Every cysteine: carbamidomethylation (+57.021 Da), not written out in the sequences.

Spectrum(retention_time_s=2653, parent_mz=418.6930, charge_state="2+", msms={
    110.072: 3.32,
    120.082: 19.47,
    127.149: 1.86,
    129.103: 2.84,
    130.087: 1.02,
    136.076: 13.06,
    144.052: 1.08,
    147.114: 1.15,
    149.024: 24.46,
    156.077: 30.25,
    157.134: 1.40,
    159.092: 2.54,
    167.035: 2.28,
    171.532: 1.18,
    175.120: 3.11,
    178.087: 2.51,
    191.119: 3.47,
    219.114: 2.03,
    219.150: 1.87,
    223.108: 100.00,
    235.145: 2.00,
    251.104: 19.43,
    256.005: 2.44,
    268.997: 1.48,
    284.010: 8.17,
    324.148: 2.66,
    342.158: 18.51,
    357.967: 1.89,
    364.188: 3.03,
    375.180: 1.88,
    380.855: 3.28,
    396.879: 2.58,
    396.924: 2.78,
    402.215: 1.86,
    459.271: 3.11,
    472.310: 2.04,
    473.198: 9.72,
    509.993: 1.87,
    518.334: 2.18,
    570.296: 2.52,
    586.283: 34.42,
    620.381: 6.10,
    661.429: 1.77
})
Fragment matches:
110.072	Imm-H
136.076	Imm-Y
156.077	y1
159.092	Imm-W
223.108	a2
251.104	b2
324.148	y2-18
342.158	y2
364.188	b3
375.180	y5^2
473.198	y3
586.283	y4
Interpretation: SYLMWH (95%)
Formula: C40H53N9O9S
Error: +3.3 ppm
Share of listed intensity explained: 67%
Bond coverage: 5 of 5
Order not fixed by the main ion series: none

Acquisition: Sample origin: Homo sapiens. Ion dissociation was performed by HCD.